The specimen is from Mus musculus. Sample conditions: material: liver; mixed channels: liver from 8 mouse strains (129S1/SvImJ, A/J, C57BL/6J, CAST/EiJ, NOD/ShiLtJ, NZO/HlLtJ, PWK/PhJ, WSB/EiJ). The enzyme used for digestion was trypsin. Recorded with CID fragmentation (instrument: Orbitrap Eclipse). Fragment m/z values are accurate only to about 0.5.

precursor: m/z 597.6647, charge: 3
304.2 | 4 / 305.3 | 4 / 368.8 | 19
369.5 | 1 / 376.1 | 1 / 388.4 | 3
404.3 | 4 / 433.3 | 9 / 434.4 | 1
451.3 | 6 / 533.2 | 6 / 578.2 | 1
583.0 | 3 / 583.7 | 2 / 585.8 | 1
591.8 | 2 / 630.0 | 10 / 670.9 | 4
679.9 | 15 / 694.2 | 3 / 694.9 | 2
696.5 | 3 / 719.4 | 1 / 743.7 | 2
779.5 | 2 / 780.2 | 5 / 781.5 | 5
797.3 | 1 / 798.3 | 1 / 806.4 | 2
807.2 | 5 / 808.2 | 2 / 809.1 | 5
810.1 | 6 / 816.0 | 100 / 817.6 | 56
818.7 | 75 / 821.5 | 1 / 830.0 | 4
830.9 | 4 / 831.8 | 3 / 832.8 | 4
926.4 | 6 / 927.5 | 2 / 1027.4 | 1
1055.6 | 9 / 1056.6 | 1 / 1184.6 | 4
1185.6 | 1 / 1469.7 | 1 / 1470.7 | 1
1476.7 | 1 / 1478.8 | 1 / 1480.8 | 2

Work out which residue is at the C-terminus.
That is lysine (K).

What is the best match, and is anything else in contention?
(+304.21)-VEYTEEERK(+304.21)
ID confidence: 99%

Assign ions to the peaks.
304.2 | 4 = y2++ / 305.3 | 4 = ? / 368.8 | 19 = y3++
369.5 | 1 = ? / 376.1 | 1 = ? / 388.4 | 3 = ?
404.3 | 4 = b1 / 433.3 | 9 = y4++ or y1-H2O / 434.4 | 1 = ?
451.3 | 6 = y1 / 533.2 | 6 = b2 / 578.2 | 1 = ?
583.0 | 3 = ? / 583.7 | 2 = ? / 585.8 | 1 = ?
591.8 | 2 = ? / 630.0 | 10 = y7++ / 670.9 | 4 = b8++
679.9 | 15 = ? / 694.2 | 3 = ? / 694.9 | 2 = ?
696.5 | 3 = b3 / 719.4 | 1 = ? / 743.7 | 2 = ?
779.5 | 2 = ? / 780.2 | 5 = ? / 781.5 | 5 = ?
797.3 | 1 = ? / 798.3 | 1 = ? / 806.4 | 2 = ?
807.2 | 5 = ? / 808.2 | 2 = ? / 809.1 | 5 = ?
810.1 | 6 = ? / 816.0 | 100 = ? / 817.6 | 56 = ?
818.7 | 75 = ? / 821.5 | 1 = ? / 830.0 | 4 = ?
830.9 | 4 = ? / 831.8 | 3 = ? / 832.8 | 4 = ?
926.4 | 6 = b5 / 927.5 | 2 = b5 iso1 / 1027.4 | 1 = ?
1055.6 | 9 = b6 / 1056.6 | 1 = b6 iso1 / 1184.6 | 4 = b7
1185.6 | 1 = b7 iso1 / 1469.7 | 1 = ? / 1470.7 | 1 = ?
1476.7 | 1 = ? / 1478.8 | 1 = ? / 1480.8 | 2 = ?